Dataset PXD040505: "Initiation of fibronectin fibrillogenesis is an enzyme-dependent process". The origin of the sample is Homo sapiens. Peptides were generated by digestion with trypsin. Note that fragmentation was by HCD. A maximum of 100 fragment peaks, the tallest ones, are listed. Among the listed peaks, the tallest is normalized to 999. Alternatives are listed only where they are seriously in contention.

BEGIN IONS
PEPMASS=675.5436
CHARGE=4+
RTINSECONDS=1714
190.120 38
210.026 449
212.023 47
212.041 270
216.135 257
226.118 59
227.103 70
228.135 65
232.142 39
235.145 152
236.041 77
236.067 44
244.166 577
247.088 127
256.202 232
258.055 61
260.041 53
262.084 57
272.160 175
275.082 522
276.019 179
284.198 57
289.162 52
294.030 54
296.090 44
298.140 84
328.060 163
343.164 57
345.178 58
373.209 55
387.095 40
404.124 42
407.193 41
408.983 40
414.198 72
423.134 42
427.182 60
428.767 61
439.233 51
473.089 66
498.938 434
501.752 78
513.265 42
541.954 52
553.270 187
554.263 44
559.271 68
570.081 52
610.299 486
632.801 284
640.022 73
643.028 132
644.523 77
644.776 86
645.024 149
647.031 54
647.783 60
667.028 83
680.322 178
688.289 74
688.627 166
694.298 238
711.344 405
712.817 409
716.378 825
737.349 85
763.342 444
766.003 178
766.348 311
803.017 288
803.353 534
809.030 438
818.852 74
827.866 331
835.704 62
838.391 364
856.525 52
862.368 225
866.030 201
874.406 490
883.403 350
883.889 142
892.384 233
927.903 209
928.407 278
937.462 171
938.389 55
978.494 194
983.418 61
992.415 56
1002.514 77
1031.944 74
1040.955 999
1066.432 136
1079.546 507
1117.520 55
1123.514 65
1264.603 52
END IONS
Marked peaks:
  439.233 y3
  553.270 y4
  610.299 y5
  711.344 y6
  874.406 y7
  1002.514 y8
  501.752 y8(2+)
  1117.520 y9
  559.271 y9(2+)
  1264.603 y10
  632.801 y10(2+)
  712.817 y11(2+)
  763.342 y12(2+)
  827.866 y13(2+)
  892.384 y14(2+)
  927.903 y15(2+)
  992.415 y16(2+)
  1040.955 y17(2+)
  694.298 y17(3+)
  766.003 y19(3+)
  809.030 y20(3+)
  862.368 y21(3+)
  647.031 y21(4+)
  275.082 b2
  404.124 b3
  818.852 y13-18(2+)
  983.418 y16-18(2+)
  1031.944 y17-18(2+)
  258.055 b2-17
  387.095 b3-17
  247.088 a2
  216.135 internal SK
  227.103 internal PE
  262.084 internal TC[+57.0215]
  298.140 internal PEA
  345.178 internal ESK
  407.193 internal DKY
  423.134 internal C[+57.0215]FD
  427.182 internal PEAE
  554.263 internal FDKY
  928.407 y15(2+) iso1
Interpretation: NC[+57.0215]ESKPEAEETC[+57.0215]FDKYTGNTYR (confident, 99%)
Mods: carbamidomethylation on C2 and carbamidomethylation on C12
Formula: C112H167N31O43S2
Monoisotopic mass: 2698.1275 Da
Error: +6.6 ppm
Bond coverage: 18 of 21
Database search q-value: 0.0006
Protein match: Fibronectin (FN1, P02751)
Residues: 86-107
Species: Homo sapiens
Precursor neutral mass: 2698.145 Da
Termini: one end was not made by the enzyme
Residues the ladder does not order: S4-K5, T20-R22